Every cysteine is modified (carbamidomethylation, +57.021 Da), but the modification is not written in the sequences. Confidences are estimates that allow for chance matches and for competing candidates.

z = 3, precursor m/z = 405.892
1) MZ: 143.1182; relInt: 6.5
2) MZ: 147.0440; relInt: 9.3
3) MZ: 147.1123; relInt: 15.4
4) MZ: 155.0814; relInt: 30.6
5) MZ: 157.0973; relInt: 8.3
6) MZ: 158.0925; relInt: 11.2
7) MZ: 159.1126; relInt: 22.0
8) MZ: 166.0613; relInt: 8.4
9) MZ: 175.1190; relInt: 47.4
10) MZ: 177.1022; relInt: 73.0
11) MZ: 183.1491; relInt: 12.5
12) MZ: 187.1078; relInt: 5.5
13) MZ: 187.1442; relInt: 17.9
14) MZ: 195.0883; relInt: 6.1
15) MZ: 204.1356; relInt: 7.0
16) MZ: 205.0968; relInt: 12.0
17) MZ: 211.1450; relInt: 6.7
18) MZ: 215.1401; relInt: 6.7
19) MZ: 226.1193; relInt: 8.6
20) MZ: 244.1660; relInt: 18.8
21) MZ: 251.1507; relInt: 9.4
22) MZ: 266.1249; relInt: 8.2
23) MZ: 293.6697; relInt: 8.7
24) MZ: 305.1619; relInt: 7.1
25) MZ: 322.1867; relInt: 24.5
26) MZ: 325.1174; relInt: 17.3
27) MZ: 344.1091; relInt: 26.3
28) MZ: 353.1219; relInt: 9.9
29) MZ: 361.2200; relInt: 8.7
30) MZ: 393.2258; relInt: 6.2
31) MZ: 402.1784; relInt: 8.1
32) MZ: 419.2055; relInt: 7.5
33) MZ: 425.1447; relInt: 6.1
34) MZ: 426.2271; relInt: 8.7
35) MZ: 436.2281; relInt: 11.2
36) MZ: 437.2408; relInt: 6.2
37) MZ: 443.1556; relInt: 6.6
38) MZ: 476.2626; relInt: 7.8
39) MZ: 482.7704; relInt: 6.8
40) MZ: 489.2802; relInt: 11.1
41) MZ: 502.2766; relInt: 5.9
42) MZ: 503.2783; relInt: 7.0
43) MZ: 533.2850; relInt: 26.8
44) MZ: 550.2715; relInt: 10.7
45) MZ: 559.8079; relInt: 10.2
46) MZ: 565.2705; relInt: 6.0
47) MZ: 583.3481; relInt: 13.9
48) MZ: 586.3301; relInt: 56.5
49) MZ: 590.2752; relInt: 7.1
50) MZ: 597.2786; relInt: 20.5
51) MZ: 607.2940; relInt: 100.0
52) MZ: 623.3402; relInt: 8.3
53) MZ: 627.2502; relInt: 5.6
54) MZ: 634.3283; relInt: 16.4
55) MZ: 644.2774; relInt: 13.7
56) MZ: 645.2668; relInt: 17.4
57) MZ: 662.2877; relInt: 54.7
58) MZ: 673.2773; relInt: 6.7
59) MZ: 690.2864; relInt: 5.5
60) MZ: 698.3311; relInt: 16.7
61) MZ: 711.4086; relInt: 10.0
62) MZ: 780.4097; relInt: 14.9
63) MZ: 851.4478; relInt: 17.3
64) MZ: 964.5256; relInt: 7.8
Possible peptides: {"PGPLAGHPQVSR": "high"}
PTMs: none
Elemental formula: C53H86N18O15
Bonds covered: 9 of 11
From protein: Protein transport protein Sec31A (Sec31a, Q9Z2Q1)
Location: 814-825
Organism: Rattus norvegicus
Neutral mass: 1214.654 Da
Specificity: one end was not made by the enzyme
Order not shown by the fragments: G6-H7, V10-S11
Labelled peaks:
b2: 155.0814
y1-NH3: 158.0925
y1: 175.1190
internal AGH: 266.1249
y5++: 293.6697
y3: 361.2200
y8++: 426.2271
internal PLAGH: 476.2626
y9++: 482.7704
y4: 489.2802
y11++: 559.8079
y5: 586.3301
y7: 780.4097
y8: 851.4478
y9: 964.5256

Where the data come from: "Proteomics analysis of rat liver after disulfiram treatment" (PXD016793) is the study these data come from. Sample origin: Rattus norvegicus. Protease used: trypsin. The instrument in this experiment was Q Exactive; ions were fragmented by HCD.